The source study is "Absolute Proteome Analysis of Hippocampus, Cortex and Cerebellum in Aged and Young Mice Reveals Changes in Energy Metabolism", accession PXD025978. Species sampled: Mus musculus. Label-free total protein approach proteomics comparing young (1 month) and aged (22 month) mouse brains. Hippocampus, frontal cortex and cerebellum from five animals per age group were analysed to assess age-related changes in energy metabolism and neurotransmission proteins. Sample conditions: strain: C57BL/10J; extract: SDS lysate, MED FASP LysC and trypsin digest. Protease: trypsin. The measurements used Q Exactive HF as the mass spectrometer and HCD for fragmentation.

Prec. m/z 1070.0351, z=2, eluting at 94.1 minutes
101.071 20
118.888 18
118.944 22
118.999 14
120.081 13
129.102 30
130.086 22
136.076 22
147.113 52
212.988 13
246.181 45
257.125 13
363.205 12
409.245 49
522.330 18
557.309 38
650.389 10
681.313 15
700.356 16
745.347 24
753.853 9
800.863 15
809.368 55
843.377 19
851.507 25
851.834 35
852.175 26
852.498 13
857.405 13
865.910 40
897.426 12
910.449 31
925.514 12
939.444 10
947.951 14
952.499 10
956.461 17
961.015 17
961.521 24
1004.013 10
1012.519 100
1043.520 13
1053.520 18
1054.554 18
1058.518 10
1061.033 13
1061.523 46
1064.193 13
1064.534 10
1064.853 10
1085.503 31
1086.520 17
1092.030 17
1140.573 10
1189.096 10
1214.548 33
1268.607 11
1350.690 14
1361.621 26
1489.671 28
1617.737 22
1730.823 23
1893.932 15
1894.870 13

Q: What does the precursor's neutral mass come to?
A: The value is 2138.056 Da, the product of (m/z − 1.00728) and 2.

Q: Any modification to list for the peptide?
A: No, none.

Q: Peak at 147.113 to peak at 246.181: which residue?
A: The peaks are 99.068 apart, matching valine (V) with residue mass 99.068.

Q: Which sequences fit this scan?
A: DCPSGRLNLEEFQQLYVK - firm

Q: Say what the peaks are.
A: {"101.071": "imm Q", "120.081": "imm F", "129.102": "y1-H2O", "130.086": "y1-NH3", "136.076": "imm Y", "147.113": "y1", "246.181": "y2", "257.125": "int. QQ", "409.245": "y3", "522.330": "y4", "650.389": "y5", "681.313": "b12++", "745.347": "b13++", "800.863": "b14-NH3++", "809.368": "b14++", "843.377": "b8", "857.405": "b15-NH3++", "865.910": "b15++", "925.514": "y7", "939.444": "b9-NH3", "952.499": "y16-NH3++", "956.461": "b9", "961.015": "y16++", "961.521": "y16++ iso1", "1004.013": "y17-NH3++", "1012.519": "y17++", "1054.554": "y8", "1061.033": "precursor-H2O++", "1061.523": "precursor-NH3++", "1085.503": "b10", "1214.548": "b11", "1361.621": "b12", "1489.671": "b13", "1617.737": "b14", "1730.823": "b15"}